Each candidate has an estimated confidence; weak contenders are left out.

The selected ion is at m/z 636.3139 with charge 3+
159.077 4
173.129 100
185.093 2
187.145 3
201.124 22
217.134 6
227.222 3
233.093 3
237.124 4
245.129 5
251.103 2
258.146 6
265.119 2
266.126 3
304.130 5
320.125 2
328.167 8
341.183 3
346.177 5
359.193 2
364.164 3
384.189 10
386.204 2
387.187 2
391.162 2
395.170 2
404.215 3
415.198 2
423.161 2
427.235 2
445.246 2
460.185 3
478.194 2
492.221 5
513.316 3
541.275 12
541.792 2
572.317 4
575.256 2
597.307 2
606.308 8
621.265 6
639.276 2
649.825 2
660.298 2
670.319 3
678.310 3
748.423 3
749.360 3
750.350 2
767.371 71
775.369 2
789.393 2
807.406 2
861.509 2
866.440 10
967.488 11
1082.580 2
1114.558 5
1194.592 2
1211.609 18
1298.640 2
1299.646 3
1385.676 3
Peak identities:
- 159.077: int(GT)
- 173.129: a(2)
- 185.093: int(SP)
- 201.124: b(2)
- 217.134: int(PF-CO)
- 233.093: int(YS-H2O)
- 237.124: int(TY-CO)
- 245.129: int(PF)
- 251.103: int(YS)
- 258.146: b(3)
- 265.119: int(TY)
- 266.126: int(HQ)
- 328.167: int(PFT-H2O)
- 341.183: b(4)-H2O
- 346.177: int(PFT)
- 359.193: b(4)
- 364.164: int(PEH)
- 384.189: y(6)++
- 386.204: y(3)-H2O
- 387.187: y(3)-NH3
- 395.170: int(EHQ)
- 404.215: y(3)
- 445.246: int(PFTV)
- 492.221: int(PEHQ)
- 541.275: y(4)
- 597.307: y(10)-H2O++
- 606.308: y(10)++
- 621.265: int(PEHQE)
- 649.825: y(11)++
- 670.319: y(5)
- 678.310: b(7)-H2O
- 749.360: y(6)-H2O
- 750.350: y(6)-NH3
- 767.371: y(6)
- 775.369: b(8)-H2O
- 866.440: y(7)
- 967.488: y(8)
- 1114.558: y(9)
- 1194.592: y(10)-NH3
- 1211.609: y(10)
- 1298.640: y(11)
- 1299.646: y(11) iso1
- 1385.676: y(12)
Peptide: SLGTYSSPFTVPEHQEK
Match confidence: 99%
Not ruled out: none in contention
Mods: none
Calculated monoisotopic mass: 1905.9109 Da
Protein match: Eukaryotic translation initiation factor 4 gamma 3 isoform X1 (eif4g3a, A0A8M3BDQ6)
Location: 682-698
Measured neutral mass: 1905.920 Da

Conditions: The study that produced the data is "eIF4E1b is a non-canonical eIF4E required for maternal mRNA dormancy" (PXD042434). The origin of the sample is Danio rerio. Proteolysis was carried out with trypsin. Fragmentation used: HCD.